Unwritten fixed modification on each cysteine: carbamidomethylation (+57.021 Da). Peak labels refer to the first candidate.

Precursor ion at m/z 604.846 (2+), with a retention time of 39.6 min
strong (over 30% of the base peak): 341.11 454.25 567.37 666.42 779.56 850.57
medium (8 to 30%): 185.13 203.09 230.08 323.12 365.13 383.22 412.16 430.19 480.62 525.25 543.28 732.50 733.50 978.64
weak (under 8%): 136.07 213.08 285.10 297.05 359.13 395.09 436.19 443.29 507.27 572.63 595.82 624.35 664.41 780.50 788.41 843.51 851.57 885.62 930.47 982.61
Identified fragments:
185.13: y1
203.09: a2
213.08: b2-H2O
341.11: b3-H2O
359.13: b3
365.13: y3-H2O
383.22: y3
412.16: b4-H2O
430.19: b4
436.19: y4-H2O
454.25: y4
525.25: b5-H2O
543.28: b5
567.37: y5
595.82: prec-H2O²⁺
624.35: b6-H2O
666.42: y6
779.56: y7
780.50: y7 M+1
850.57: y8
851.57: y8 M+1
978.64: y9
Candidate: ETQALVLAPTR(+10.01) (near certain)
Mods: a heavy SILAC label on R11
Elemental formula: C46[13C]6H91N11[15N]4O17
Share of listed intensity explained: 79%
Bond coverage: 8 of 10
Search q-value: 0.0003
Protein match: Eukaryotic initiation factor 4A-II (EIF4A2, Q14240)
Position in protein: 101-111
Organism: Homo sapiens
Residues whose order the peaks leave open: E1-T2, P9-T10

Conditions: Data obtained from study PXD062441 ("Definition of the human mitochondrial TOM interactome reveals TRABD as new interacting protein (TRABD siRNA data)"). The sample is from Homo sapiens. Sample details: strain: HEK293 Flp-In T-REx; material: whole cell lysate; medium: SILAC DMEM high glucose with 10% dialyzed FBS; time: 72 h after siRNA transfection; silac mix: TRABD siRNA versus non-targeting siRNA. The proteins had been digested by trypsin. The instrument was Orbitrap Ascend, and the fragmentation method was HCD. Low-resolution MS/MS; allow 0.5 m/z on fragment masses.